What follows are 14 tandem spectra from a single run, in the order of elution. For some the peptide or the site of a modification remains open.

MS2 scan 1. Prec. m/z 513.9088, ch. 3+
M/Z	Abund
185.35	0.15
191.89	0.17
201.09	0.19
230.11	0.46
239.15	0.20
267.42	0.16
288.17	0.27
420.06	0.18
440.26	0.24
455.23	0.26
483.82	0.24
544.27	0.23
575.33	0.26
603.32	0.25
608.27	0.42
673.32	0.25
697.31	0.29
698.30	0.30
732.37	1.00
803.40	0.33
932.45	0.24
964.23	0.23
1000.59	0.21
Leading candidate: VRPSYEAEAENM[Oxidation]K
How sure: confident, 99%
Also possible: none found
Modified residues: oxidation on M12 | Formula: C64H102N18O24S | Calculated monoisotopic mass: 1538.7035 Da | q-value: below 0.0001 | Residues the ladder does not order: V1-S4, A9-M12
Marked peaks:
608.27 y5
440.26 b4
603.32 b5
732.37 b6
803.40 b7
932.45 b8
697.31 b12++
544.27 y5-CH4SO
673.32 y6-CH4SO
239.15 b2-NH3
575.33 a5
201.09 int. EA

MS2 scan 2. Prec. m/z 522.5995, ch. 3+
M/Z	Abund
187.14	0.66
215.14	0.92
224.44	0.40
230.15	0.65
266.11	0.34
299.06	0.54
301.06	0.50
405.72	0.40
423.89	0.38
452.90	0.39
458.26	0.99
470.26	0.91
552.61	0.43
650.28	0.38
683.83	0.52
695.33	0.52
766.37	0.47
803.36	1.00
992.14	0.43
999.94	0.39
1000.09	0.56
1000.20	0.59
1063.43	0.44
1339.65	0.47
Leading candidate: AKEEDKVASM[Oxidation]VAGSK
How sure: tentative, 60%
Also possible: none found
Marked peaks:
695.33 y7
766.37 y8
683.83 y13++

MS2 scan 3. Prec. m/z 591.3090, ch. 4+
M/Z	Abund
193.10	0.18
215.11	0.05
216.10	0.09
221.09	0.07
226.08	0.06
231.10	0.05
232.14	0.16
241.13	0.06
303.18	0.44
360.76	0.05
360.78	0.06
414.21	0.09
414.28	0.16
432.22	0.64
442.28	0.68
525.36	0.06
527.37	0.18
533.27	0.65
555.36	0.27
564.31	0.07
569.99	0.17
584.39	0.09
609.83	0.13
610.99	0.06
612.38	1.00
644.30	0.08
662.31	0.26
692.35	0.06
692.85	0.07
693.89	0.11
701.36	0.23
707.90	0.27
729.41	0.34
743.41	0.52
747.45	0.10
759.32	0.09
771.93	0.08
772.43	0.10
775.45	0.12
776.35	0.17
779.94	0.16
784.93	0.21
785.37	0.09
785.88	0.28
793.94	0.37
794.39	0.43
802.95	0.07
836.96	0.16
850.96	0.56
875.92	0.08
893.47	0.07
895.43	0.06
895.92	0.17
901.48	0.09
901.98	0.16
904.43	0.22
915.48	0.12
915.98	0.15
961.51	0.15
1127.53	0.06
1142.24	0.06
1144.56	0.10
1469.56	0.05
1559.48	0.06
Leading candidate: RLTAIGYGETRPVATNETEAGR
How sure: confident, 99%
Also possible: none found
Modified residues: none | Formula: C99H164N32O35 | Calculated monoisotopic mass: 2361.2037 Da | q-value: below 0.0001 | Residues the ladder does not order: R1-A4, G8-E9, T10-R11, P12-V13, G21-R22
Marked peaks:
232.14 y2
303.18 y3
432.22 y4
533.27 y5
662.31 y6
776.35 y7
1144.56 y11
701.36 y13++
794.39 y15++
875.92 y16++
904.43 y17++
442.28 b4
555.36 b5
612.38 b6
775.45 b7
961.51 b9
609.83 b11++
707.90 b13++
743.41 b14++
793.94 b15++
850.96 b16++
915.48 b17++
215.11 y2-NH3
414.21 y4-H2O
644.30 y6-H2O
759.32 y7-NH3
1127.53 y11-NH3
692.35 y13-H2O++
692.85 y13-NH3++
785.88 y15-NH3++
895.43 y17-H2O++
895.92 y17-NH3++
784.93 b15-H2O++
414.28 a4
527.37 a5
584.39 a6
747.45 a7
193.10 int. GY-CO
216.10 int. TN
221.09 int. GY
231.10 int. ET
915.98 b17++ isotope

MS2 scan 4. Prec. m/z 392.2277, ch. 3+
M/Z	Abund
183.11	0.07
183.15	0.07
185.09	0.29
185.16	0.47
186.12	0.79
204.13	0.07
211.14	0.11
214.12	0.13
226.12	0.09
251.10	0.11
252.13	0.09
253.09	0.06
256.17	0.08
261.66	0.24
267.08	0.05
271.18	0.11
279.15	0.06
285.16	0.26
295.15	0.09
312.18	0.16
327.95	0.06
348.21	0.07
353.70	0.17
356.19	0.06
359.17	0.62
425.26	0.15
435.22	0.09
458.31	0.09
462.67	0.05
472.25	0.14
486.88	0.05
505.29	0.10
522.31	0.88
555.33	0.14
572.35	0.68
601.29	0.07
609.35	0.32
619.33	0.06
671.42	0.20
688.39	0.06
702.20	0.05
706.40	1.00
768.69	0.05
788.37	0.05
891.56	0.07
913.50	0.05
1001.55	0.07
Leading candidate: NVAALPSPLHR
How sure: confident, 99%
Also possible: none found
Modified residues: none | Formula: C52H87N17O14 | Calculated monoisotopic mass: 1173.6618 Da | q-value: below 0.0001 | Residues the ladder does not order: N1-V2, H10-R11
Marked peaks:
312.18 y2
425.26 y3
522.31 y4
261.66 y4++
609.35 y5
706.40 y6
353.70 y6++
214.12 b2
285.16 b3
356.19 b4
295.15 y2-NH3
505.29 y4-NH3
688.39 y6-H2O
186.12 a2
183.15 int. LP-CO
185.09 int. PS
211.14 int. LP
256.17 int. AAL
348.21 int. PLH

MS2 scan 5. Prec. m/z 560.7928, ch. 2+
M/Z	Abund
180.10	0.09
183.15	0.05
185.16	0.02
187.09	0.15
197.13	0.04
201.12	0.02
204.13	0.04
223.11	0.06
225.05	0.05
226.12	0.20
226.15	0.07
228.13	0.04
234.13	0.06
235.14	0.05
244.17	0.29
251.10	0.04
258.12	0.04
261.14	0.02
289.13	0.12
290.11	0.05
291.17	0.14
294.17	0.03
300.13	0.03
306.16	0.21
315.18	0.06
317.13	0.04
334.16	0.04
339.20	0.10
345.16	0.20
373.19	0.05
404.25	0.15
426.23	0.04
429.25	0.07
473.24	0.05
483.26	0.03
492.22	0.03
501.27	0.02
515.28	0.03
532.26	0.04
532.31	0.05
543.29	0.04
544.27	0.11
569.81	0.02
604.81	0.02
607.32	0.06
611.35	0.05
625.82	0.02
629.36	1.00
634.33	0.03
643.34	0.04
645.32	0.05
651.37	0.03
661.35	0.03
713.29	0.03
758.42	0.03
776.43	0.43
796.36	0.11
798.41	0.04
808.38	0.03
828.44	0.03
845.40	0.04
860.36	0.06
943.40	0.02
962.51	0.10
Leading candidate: SAWFPQISGK
How sure: confident, 99%
Also possible: none found
Modified residues: none | Formula: C53H77N13O14 | Calculated monoisotopic mass: 1119.5713 Da | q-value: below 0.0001 | Residues the ladder does not order: S1-A2, G9-K10
Marked peaks:
204.13 y2
291.17 y3
404.25 y4
532.31 y5
629.36 y6
315.18 y6++
776.43 y7
962.51 y8
345.16 b3
492.22 b4
515.28 y5-NH3
611.35 y6-H2O
758.42 y7-H2O
473.24 y8-NH3++
201.12 int. IS
226.12 int. PQ
258.12 int. AW
306.16 int. WF-CO
334.16 int. WF
339.20 int. PQI
373.19 int. FPQ
426.23 int. PQIS
483.26 int. PQISG

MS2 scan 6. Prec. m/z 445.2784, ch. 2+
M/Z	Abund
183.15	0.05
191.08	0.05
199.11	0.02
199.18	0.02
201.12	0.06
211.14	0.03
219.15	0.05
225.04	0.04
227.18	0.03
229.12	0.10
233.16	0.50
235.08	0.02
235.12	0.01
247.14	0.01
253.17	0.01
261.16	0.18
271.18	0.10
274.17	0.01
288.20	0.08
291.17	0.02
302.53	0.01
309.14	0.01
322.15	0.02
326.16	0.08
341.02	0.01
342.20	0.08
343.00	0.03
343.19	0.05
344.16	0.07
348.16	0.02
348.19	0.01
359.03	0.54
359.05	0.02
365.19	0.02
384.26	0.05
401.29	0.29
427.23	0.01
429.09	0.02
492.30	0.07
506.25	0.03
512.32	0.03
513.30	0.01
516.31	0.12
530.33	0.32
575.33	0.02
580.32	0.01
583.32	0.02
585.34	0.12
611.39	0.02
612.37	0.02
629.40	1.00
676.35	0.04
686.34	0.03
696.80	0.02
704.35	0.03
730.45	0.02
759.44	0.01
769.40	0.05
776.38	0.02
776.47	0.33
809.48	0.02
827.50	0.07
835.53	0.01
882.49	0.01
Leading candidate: LFVELLR
How sure: confident, 99%
Also possible: none found
Modified residues: none | Formula: C43H72N10O10 | Calculated monoisotopic mass: 888.5433 Da | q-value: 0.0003 | Residues the ladder does not order: L6-R7
Marked peaks:
288.20 y2
401.29 y3
530.33 y4
629.40 y5
776.47 y6
261.16 b2
271.18 y2-NH3
384.26 y3-NH3
512.32 y4-H2O
513.30 y4-NH3
611.39 y5-H2O
612.37 y5-NH3
759.44 y6-NH3
233.16 a2
199.18 int. LL-CO
201.12 int. VE-CO
219.15 int. FV-CO
227.18 int. LL
229.12 int. VE
247.14 int. FV
342.20 int. VEL
Probable co-eluting peptide: YWRPTIDLLR/3 at m/z 444.92, with b3 506.25, y4 516.31, b5 704.35, y6 730.45, y7 827.50

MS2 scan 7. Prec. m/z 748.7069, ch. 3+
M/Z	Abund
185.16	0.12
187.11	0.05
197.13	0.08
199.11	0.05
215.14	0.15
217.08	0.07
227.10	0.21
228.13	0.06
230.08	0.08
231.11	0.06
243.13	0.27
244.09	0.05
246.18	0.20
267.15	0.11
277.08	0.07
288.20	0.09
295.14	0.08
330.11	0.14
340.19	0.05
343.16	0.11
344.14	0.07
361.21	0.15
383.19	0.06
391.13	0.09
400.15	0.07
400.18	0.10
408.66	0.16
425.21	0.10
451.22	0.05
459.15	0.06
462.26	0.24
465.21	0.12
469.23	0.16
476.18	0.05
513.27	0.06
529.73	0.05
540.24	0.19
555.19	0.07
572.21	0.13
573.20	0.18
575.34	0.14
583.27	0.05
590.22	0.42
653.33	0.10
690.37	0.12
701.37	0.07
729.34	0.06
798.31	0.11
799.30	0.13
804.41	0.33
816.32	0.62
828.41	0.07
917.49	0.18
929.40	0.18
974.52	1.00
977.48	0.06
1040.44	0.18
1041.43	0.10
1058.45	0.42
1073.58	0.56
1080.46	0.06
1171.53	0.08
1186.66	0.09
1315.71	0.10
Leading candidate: QAM[Oxidation]ENPEIEIVGINDLTDVK
How sure: confident, 99%
Also possible: none found
Modified residues: oxidation on M3 | Formula: C95H158N24O36S | Calculated monoisotopic mass: 2243.0991 Da | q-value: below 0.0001 | Residues the ladder does not order: Q1-E4, P6-E7, V19-K20
Marked peaks:
246.18 y2
361.21 y3
462.26 y4
575.34 y5
690.37 y6
804.41 y7
917.49 y8
974.52 y9
1073.58 y10
1186.66 y11
1315.71 y12
476.18 b4
590.22 b5
816.32 b7
929.40 b8
1058.45 b9
1171.53 b10
330.11 b3-NH3
459.15 b4-NH3
572.21 b5-H2O
573.20 b5-NH3
798.31 b7-H2O
799.30 b7-NH3
1040.44 b9-H2O
1041.43 b9-NH3
197.13 int. LT-H2O
199.11 int. PE-CO
215.14 int. LT
217.08 int. TD
227.10 int. PE
228.13 int. IN
230.08 int. ND
243.13 int. EI
244.09 int. EN
277.08 int. M[Oxidation]E
340.19 int. PEI
343.16 int. IND
391.13 int. M[Oxidation]EN
400.18 int. GIND
469.23 int. PEIE

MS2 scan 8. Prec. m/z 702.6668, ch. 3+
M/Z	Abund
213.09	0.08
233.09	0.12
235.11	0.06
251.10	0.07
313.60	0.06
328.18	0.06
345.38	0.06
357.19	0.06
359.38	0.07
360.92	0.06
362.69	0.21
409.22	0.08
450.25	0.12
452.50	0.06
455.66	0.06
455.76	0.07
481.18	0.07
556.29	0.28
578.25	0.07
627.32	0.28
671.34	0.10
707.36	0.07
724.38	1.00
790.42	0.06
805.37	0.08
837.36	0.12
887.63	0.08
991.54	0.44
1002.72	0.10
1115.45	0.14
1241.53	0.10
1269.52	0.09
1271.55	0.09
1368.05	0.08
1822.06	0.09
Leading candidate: YDWGINGHGDPGIPAFSFR
How sure: fairly confident, 90%
Also possible: none found
Modified residues: none | Formula: C98H132N26O27 | Calculated monoisotopic mass: 2104.9755 Da | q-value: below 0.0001 | Residues the ladder does not order: Y1-D10, P11-G12, S17-R19
Marked peaks:
409.22 y3
556.29 y4
627.32 y5
724.38 y6
362.69 y6++
991.54 y9
1115.45 b10
1269.52 b12
251.10 a2
1241.53 a12
213.09 int. DP
235.11 int. FS
357.19 int. WGI

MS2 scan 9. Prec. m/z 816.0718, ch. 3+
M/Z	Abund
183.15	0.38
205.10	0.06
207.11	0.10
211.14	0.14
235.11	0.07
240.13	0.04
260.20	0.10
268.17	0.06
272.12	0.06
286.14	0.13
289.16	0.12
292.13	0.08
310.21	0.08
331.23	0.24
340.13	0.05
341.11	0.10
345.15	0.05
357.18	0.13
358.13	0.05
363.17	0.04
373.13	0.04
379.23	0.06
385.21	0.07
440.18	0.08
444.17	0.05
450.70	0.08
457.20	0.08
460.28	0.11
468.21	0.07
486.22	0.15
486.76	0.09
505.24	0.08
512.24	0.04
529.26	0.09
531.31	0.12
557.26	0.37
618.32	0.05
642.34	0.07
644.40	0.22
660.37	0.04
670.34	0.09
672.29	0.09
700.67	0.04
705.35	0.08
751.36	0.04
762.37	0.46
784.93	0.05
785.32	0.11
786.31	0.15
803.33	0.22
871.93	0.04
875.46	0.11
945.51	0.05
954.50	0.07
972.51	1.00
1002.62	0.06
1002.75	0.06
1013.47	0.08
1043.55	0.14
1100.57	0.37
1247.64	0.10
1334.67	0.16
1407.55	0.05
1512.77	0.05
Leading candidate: QNDVSQMPIVSFGAPIGSISENR
How sure: confident, 99%
Also possible: none found
Modified residues: none | Formula: C104H168N30O36S | Calculated monoisotopic mass: 2445.1958 Da | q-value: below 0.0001 | Residues the ladder does not order: Q1-D3, S5-Q6, P8-I9, S20-E21, N22-R23
Marked peaks:
289.16 y2
505.24 y4
618.32 y5
705.35 y6
762.37 y7
875.46 y8
972.51 y9
486.76 y9++
1043.55 y10
1100.57 y11
1247.64 y12
1334.67 y13
358.13 b3
457.20 b4
672.29 b6
803.33 b7
1013.47 b9
954.50 y9-H2O
340.13 b3-H2O
341.11 b3-NH3
440.18 b4-NH3
785.32 b7-H2O
786.31 b7-NH3
183.15 int. PI-CO
205.10 int. FG
207.11 int. SF-CO
211.14 int. PI
235.11 int. SF
268.17 int. PIG
292.13 int. SFG
310.21 int. PIV
363.17 int. SFGA

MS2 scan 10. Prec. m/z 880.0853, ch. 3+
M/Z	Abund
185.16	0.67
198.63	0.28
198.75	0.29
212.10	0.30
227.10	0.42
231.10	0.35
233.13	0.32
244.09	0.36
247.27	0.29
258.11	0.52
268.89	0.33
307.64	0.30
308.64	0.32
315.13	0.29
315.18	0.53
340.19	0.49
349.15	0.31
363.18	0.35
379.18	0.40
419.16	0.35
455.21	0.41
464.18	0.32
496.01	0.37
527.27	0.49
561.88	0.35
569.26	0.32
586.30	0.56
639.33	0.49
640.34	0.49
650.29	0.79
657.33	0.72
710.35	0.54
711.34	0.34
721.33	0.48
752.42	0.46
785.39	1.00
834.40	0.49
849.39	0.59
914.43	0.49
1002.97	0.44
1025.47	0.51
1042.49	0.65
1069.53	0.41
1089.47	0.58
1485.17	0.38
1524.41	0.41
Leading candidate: IPELDALTMSYNAIQEGAAGVDM[Oxidation]GR
How sure: fairly confident, 90%
Also possible: none found
Modified residues: oxidation on M23 | Formula: C111H180N30O40S2 | Calculated monoisotopic mass: 2637.2415 Da | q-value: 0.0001 | Residues the ladder does not order: I1-E3, L4-A6, T8-E16, G17-A18, G20-D22, M23-R25
Marked peaks:
379.18 y3
650.29 y6
721.33 y7
849.39 y9
340.19 b3
639.33 b6
752.42 b7
315.18 y3-CH4SO
586.30 y6-CH4SO
657.33 y7-CH4SO
785.39 y9-CH4SO
914.43 y10-CH4SO
1042.49 y11-CH4SO
1089.47 y11-NH3
258.11 int. EGA
315.13 int. QEG
349.15 int. YNA
419.16 int. GVDM[Oxidation]
455.21 int. PELD

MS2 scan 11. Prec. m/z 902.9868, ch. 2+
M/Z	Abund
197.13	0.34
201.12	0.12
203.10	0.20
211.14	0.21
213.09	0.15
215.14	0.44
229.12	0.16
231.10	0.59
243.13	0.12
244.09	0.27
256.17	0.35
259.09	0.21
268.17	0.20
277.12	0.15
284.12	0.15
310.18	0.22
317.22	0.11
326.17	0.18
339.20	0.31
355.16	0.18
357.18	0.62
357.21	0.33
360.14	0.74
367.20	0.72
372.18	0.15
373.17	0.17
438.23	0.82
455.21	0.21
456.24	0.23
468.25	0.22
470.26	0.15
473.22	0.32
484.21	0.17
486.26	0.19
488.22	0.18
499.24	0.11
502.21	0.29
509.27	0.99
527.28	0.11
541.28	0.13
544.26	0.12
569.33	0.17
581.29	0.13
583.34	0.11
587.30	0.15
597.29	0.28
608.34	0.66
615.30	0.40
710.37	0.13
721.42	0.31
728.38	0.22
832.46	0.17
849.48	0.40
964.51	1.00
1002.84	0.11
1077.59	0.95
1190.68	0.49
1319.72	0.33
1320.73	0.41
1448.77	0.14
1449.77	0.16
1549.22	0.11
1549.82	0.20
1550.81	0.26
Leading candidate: AAITEEIIDQIVAAGYK
How sure: confident, 99%
Also possible: none found
Modified residues: none | Formula: C81H133N19O27 | Calculated monoisotopic mass: 1803.9618 Da | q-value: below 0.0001 | Residues the ladder does not order: A1-I3, Y16-K17
Marked peaks:
310.18 y2
367.20 y3
438.23 y4
509.27 y5
608.34 y6
721.42 y7
849.48 y8
964.51 y9
1077.59 y10
1190.68 y11
1319.72 y12
1448.77 y13
1549.82 y14
256.17 b3
357.21 b4
486.26 b5
615.30 b6
728.38 b7
832.46 y8-NH3
339.20 b4-H2O
468.25 b5-H2O
597.29 b6-H2O
710.37 b7-H2O
587.30 a6
197.13 int. IT-H2O
201.12 int. ID-CO
203.10 int. TE-CO
213.09 int. TE-H2O
215.14 int. IT
229.12 int. ID
231.10 int. TE
243.13 int. EI
244.09 int. DQ
259.09 int. EE
357.18 int. IDQ
360.14 int. TEE
372.18 int. EEI
456.24 int. DQIV
470.26 int. IIDQ
473.22 int. ITEE
1320.73 y12 isotope
1449.77 y13 isotope
1550.81 y14 isotope

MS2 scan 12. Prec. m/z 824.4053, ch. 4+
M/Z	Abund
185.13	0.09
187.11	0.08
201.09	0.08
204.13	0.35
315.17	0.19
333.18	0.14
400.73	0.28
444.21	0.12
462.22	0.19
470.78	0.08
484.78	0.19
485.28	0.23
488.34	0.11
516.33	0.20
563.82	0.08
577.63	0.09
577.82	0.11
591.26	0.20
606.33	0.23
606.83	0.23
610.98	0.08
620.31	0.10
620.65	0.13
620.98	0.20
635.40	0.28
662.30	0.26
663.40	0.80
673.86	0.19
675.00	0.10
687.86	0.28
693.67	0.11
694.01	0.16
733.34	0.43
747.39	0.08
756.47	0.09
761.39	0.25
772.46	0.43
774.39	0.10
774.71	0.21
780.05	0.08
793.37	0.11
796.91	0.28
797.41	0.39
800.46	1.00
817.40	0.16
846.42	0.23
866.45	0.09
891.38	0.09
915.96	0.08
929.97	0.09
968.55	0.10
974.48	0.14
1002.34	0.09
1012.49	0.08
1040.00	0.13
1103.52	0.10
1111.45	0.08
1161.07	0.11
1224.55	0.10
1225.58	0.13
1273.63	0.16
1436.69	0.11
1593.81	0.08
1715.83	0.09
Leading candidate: RFLVFHPAWGYFAHEYGLEQIAAEEEGK
How sure: confident, 99%
Also possible: none found
Modified residues: none | Formula: C156H216N38O42 | Calculated monoisotopic mass: 3293.5934 Da | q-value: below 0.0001 | Residues the ladder does not order: R1-V4, P7-A8, H14-E15, G27-K28
Marked peaks:
204.13 y2
333.18 y3
462.22 y4
591.26 y5
662.30 y6
733.34 y7
846.42 y8
974.48 y9
1103.52 y10
1273.63 y12
1436.69 y13
516.33 b4
663.40 b5
800.46 b6
400.73 b6++
968.55 b8
484.78 b8++
577.82 b9++
606.33 b10++
687.86 b11++
761.39 b12++
796.91 b13++
929.97 b15++
620.31 b15+++
1040.00 b17++
693.67 b17+++
1161.07 b19++
187.11 y2-NH3
315.17 y3-H2O
444.21 y4-H2O
488.34 a4
635.40 a5
772.46 a6
185.13 int. IA
201.09 int. AE
485.28 b8++ isotope
606.83 b10++ isotope
620.65 b15+++ isotope
620.98 b15+++ 2nd isotope
694.01 b17+++ isotope
797.41 b13++ isotope

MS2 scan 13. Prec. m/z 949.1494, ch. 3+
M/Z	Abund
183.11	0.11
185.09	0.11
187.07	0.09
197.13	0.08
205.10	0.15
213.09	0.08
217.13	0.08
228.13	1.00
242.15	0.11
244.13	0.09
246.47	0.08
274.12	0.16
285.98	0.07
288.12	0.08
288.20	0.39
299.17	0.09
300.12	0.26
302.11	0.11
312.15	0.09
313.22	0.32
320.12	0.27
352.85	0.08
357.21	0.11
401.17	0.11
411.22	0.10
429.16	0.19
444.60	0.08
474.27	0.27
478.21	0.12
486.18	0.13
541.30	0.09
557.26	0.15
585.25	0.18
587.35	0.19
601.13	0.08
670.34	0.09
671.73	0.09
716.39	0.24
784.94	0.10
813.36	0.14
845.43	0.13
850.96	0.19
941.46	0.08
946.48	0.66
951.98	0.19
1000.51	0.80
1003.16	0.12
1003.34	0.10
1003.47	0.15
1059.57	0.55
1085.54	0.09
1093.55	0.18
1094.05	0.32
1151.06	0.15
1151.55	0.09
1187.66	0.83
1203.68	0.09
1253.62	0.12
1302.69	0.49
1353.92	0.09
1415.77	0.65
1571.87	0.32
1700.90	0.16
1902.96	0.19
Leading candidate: VAGIGFDWPSDEGVLDKLTEEIGELR
How sure: confident, 99%
Also possible: none found
Modified residues: none | Formula: C127H197N31O43 | Calculated monoisotopic mass: 2844.4182 Da | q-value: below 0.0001 | Residues the ladder does not order: V1-G3, I4-F6, S10-D11, G13-V14, G23-E24, L25-R26
Marked peaks:
288.20 y2
474.27 y4
587.35 y5
716.39 y6
845.43 y7
946.48 y8
1059.57 y9
1187.66 y10
1302.69 y11
1415.77 y12
1571.87 y14
1700.90 y15
850.96 y15++
1902.96 y17
951.98 y17++
1000.51 y18++
1093.55 y19++
1151.06 y20++
228.13 b3
185.09 int. PS
187.07 int. EG
205.10 int. GF
242.15 int. AGI
244.13 int. DK
274.12 int. DW-CO
299.17 int. AGIG
300.12 int. PSD
302.11 int. DW
320.12 int. GFD
357.21 int. LDK
401.17 int. DEGV
429.16 int. PSDE
486.18 int. PSDEG
585.25 int. PSDEGV
1094.05 y19++ isotope

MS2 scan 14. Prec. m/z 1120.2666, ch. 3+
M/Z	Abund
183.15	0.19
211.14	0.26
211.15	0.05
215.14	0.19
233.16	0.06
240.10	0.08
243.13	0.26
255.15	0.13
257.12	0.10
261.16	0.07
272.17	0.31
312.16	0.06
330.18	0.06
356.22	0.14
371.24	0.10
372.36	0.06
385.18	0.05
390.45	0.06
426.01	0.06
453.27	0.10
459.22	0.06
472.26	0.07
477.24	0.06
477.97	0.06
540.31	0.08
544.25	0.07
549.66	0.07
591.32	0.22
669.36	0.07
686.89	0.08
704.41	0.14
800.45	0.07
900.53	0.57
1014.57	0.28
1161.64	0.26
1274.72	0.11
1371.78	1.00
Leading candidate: LELFSPILESFAQQAGQQPLFNPVLGYVPR
How sure: fairly confident, 90%
Also possible: none found
Modified residues: none | Formula: C158H240N38O43 | Calculated monoisotopic mass: 3357.7761 Da | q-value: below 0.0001 | Residues the ladder does not order: L1-E2, F4-I7, L8-Q18, P23-V24, G26-Y27, P29-R30
Marked peaks:
272.17 y2
371.24 y3
591.32 y5
704.41 y6
900.53 y8
1014.57 y9
1161.64 y10
1274.72 y11
1371.78 y12
243.13 b2
356.22 b3
800.45 b7
255.15 y2-NH3
669.36 b6-H2O
215.14 a2
183.15 int. PI-CO
211.14 int. PI
233.16 int. LF-CO
257.12 int. QQ
261.16 int. LF
385.18 int. QQAG
453.27 int. PILE
472.26 int. PLFN

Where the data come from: Origin (species): Chlorobaculum tepidum TLS. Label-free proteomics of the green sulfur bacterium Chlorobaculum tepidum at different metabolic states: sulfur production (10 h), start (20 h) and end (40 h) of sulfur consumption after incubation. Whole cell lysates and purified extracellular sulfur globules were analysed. The protein sample was treated with trypsin for digestion. Dissociation method: HCD.